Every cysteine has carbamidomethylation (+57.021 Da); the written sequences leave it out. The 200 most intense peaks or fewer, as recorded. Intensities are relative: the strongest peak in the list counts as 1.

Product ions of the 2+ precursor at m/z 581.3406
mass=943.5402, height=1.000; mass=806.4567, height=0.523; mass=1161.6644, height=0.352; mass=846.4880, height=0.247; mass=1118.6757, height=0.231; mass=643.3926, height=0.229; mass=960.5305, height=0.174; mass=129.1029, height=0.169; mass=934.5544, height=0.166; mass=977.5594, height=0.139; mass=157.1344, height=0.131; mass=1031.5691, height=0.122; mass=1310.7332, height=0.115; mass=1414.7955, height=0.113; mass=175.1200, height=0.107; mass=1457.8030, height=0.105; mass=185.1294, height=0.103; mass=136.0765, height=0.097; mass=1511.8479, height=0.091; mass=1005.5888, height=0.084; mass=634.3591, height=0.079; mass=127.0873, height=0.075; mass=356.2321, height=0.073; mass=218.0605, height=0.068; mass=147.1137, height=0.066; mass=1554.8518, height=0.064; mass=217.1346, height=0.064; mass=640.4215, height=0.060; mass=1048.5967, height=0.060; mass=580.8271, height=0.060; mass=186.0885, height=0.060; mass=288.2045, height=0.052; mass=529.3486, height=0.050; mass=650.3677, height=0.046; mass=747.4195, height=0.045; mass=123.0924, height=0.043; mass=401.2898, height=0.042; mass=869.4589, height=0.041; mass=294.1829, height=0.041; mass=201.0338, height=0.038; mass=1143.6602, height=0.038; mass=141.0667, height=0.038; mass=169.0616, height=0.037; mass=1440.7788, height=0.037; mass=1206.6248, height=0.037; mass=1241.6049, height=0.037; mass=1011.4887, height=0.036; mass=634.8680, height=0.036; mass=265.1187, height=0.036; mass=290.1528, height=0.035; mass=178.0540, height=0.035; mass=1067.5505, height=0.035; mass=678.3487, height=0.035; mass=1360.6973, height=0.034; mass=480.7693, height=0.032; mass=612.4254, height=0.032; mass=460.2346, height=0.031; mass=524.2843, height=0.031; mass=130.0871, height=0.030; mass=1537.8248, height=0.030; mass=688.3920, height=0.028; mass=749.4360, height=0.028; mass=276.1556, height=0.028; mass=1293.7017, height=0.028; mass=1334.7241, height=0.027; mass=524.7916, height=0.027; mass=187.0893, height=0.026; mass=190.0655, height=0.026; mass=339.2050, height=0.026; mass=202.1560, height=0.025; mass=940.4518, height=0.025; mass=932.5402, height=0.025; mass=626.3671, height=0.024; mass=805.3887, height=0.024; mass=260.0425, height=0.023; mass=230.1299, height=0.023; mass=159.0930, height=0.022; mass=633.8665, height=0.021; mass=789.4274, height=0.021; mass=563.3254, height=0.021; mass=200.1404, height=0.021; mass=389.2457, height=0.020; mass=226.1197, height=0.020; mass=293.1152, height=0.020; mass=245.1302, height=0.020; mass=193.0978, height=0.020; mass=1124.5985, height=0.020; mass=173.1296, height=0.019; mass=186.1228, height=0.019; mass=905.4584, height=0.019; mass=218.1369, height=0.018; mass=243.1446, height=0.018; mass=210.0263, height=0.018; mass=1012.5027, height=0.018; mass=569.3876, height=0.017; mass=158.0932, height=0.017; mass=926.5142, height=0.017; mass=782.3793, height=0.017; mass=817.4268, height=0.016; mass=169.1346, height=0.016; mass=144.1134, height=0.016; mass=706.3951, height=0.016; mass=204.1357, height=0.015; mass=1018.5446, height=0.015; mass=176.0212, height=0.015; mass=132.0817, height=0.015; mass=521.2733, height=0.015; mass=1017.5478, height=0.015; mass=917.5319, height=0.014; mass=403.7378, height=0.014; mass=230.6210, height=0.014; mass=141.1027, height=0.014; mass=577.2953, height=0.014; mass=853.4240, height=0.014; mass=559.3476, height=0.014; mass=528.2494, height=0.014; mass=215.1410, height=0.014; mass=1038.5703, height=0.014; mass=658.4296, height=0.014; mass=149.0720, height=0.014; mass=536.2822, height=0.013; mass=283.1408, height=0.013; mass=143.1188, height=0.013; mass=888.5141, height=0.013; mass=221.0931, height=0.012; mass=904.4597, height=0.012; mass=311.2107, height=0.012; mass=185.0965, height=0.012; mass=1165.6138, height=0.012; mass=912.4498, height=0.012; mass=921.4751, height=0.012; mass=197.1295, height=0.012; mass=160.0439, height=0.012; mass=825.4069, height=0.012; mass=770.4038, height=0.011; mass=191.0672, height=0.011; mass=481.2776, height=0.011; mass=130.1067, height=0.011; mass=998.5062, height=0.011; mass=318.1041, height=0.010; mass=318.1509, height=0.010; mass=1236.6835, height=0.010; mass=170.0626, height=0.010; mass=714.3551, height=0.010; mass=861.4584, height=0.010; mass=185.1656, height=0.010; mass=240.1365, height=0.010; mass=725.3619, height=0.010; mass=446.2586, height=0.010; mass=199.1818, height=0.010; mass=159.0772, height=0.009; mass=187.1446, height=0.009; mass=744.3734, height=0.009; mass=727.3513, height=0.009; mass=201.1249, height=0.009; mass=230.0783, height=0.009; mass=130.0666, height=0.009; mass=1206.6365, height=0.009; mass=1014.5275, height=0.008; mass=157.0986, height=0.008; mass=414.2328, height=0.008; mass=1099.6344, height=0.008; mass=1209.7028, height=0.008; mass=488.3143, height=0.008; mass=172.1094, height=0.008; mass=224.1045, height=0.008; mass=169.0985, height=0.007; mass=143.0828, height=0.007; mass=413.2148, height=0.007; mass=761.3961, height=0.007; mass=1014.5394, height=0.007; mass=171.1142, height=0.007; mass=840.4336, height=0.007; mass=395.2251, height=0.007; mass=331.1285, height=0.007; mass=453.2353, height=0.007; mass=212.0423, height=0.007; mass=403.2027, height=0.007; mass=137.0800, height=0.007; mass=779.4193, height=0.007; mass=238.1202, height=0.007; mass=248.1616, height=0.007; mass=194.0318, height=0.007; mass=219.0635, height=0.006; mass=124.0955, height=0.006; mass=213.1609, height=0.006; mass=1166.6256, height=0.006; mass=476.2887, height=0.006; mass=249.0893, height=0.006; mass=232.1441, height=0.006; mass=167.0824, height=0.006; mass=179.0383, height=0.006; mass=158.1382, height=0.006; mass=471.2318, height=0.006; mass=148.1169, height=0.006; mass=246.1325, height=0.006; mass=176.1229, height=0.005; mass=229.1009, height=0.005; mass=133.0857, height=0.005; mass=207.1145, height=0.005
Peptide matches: {"LAK[Carbamyl]YNQLLR": "90%"}
Mods: carbamylation on K3
Molecular formula: C52H88N16O14
Calculated mass: 1160.6666 Da
Precursor mass error: +0.0 ppm
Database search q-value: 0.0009
Protein match: Alpha-enolase (ENO1, P06733)
Residues: 404-412
Measured neutral mass: 1160.667 Da
Interpreted peaks:
ion	m/z
y1 +R	175.1200
y2 +L	288.2045
y3 +L	401.2898
y4 +Q	529.3486
y5 +N	643.3926
y6 +Y	806.4567
y7 +K[Carbamyl]	977.5594
y8 +A	1048.5967
b2 +LA	185.1294
b3 +K[Carbamyl]	356.2321
b6 +YNQ	761.3961
y1-17	158.0932
y5-17	626.3671
y6-17	789.4274
y7-17	960.5305
y7-17^2	480.7693
y8-17	1031.5691
b3-17	339.2050
b6-17	744.3734
a2	157.1344
immonium Y	136.0765
immonium Y iso1	137.0800
a2 iso1	158.1382
y1 iso1	176.1229

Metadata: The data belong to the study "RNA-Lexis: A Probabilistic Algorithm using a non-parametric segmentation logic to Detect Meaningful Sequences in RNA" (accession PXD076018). The sample was obtained from Homo sapiens. Proteolysis: trypsin. Tandem mass spectra were obtained on Orbitrap Exploris 480. Fragments with a clear isotope pattern were recalculated as singly charged ions.